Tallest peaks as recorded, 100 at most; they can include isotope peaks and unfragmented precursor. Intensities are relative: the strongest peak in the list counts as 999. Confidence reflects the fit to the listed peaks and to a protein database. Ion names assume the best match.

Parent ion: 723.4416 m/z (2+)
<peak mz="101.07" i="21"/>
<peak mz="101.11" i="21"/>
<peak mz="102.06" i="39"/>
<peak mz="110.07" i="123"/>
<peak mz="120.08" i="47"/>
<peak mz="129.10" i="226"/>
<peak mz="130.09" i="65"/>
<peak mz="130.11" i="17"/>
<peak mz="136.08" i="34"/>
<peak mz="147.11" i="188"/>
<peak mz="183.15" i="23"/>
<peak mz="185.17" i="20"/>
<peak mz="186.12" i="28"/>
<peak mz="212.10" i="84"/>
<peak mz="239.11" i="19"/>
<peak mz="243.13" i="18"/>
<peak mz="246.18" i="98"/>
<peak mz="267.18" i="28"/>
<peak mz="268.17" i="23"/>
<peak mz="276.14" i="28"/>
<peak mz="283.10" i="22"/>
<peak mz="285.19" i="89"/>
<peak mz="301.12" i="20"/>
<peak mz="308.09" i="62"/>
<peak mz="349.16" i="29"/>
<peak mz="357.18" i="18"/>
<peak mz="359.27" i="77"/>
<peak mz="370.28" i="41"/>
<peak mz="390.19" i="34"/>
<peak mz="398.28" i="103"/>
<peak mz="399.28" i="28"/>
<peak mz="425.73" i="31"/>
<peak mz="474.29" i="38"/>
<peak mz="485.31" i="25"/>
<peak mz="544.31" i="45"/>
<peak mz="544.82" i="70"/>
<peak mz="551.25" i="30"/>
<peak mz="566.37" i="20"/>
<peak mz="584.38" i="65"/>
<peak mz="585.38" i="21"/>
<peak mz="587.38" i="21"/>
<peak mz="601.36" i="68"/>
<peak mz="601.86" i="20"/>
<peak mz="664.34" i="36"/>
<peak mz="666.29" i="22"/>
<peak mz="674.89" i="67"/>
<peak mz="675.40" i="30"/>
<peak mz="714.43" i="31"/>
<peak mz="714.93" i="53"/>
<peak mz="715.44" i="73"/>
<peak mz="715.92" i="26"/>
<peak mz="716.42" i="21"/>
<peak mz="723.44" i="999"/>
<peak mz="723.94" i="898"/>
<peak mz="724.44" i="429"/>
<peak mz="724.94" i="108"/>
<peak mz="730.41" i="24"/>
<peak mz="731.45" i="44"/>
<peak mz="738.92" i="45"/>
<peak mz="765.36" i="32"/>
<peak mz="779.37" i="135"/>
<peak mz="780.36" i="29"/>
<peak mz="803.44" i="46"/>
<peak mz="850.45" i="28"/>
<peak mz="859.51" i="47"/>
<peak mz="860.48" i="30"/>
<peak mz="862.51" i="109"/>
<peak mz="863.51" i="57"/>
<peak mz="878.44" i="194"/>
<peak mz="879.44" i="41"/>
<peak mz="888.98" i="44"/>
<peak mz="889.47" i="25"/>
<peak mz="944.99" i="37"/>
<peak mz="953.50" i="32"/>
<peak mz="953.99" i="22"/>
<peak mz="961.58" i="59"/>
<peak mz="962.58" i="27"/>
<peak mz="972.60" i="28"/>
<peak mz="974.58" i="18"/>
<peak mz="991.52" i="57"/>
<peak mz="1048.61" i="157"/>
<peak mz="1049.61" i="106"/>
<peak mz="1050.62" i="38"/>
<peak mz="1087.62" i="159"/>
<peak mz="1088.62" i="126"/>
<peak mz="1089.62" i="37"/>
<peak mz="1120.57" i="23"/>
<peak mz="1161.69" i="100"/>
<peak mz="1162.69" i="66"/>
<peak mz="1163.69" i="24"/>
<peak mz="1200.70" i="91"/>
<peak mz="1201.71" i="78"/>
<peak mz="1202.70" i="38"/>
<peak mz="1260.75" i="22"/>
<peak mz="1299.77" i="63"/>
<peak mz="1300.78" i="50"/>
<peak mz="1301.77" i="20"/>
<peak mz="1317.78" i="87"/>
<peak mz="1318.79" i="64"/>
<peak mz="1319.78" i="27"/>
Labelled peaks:
* 147.11 = y(1)
* 246.18 = y(2)
* 359.27 = y(3)
* 474.29 = y(4)
* 587.38 = y(5)
* 715.44 = y(6)
* 862.51 = y(7)
* 961.58 = y(8)
* 1048.61 = y(9)
* 1161.69 = y(10)
* 1260.75 = y(11)
* 1317.78 = y(12)
* 186.12 = b(2)
* 285.19 = b(3)
* 398.28 = b(4)
* 485.31 = b(5)
* 584.38 = b(6)
* 731.45 = b(7)
* 859.51 = b(8)
* 972.60 = b(9)
* 1087.62 = b(10)
* 544.31 = b(10)²⁺
* 1200.70 = b(11)
* 1299.77 = b(12)
* 129.10 = y(1)-H2O
* 130.09 = y(1)-NH3
* 267.18 = b(3)-H2O
* 268.17 = b(3)-NH3
* 566.37 = b(6)-H2O
* 101.11 = a(1)
* 370.28 = a(4)
* 714.43 = prec-H2O²⁺
* 714.93 = prec-NH3²⁺
* 723.44 = prec²⁺
* 276.14 = internal FQ
* 357.18 = internal QLD
* 101.07 = immonium Q
* 120.08 = immonium F
* 130.11 = y(1)-H2O M+1
* 399.28 = b(4) M+1
* 585.38 = b(6) M+1
* 723.94 = prec²⁺ M+1
* 724.44 = prec²⁺ M+2
* 724.94 = prec²⁺ M+3
* 863.51 = y(7) M+1
* 962.58 = y(8) M+1
* 1049.61 = y(9) M+1
* 1050.62 = y(9) M+2
* 1088.62 = b(10) M+1
* 1089.62 = b(10) M+2
* 1162.69 = y(10) M+1
* 1163.69 = y(10) M+2
* 1201.71 = b(11) M+1
* 1300.78 = b(12) M+1
* 1301.77 = b(12) M+2
* 1318.79 = y(12) M+1
* 1319.78 = y(12) M+2
Best match: KGVLSVFQLDLVK [almost certain, 99%]
Mods: none; Monoisotopic mass: 1444.8654 Da; Precursor mass error: +2.3 ppm; Matched intensity: 75%; Bond coverage: 12 of 12; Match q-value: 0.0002

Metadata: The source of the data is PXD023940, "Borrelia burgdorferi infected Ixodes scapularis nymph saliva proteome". Recorded for this sample: organism: Ixodes scapularis; material: saliva. enzyme=trypsin. Mass spectrometer used: Q Exactive.